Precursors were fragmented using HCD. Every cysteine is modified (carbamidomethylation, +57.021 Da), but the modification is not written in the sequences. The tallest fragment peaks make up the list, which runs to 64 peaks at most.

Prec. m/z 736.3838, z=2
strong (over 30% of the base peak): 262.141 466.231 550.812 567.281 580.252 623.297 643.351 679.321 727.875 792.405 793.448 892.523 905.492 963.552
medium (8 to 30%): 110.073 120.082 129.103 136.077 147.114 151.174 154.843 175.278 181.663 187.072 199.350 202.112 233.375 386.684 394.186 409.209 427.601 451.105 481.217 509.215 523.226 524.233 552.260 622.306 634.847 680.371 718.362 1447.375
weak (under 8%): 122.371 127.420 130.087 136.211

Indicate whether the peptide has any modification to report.
No modification to report.

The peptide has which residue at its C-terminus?
Lysine, symbol K.

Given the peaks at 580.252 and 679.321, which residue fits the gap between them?
Gap: 99.069 | Match: valine (V) | Residue mass: 99.068

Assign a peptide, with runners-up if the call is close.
{"GEANHAVLITGFDK": "99%"}

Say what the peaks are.
963.552 is y9, 727.875 is prec-NH3++, 567.281 is y5, 550.812 is y10++, 466.231 is y4, 793.448 is y7, 679.321 is b7, 892.523 is y8, 262.141 is y2, 905.492 is b9, 580.252 is b6, 643.351 is y12++, 792.405 is b8, 509.215 is b5, 147.114 is y1, 187.072 is b2, 409.209 is y3, 680.371 is y6, 552.260 is a6, 129.103 is y1-H2O, 110.073 is imm. H, 634.847 is y12-NH3++, 120.082 is imm. F, 481.217 is a5, 394.186 is int(ANHA), 130.087 is y1-NH3

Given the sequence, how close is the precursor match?
Theory gives m/z 736.3806; the error is then +4.3 ppm.

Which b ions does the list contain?
b2, b5, b6, b7, b8 and b9.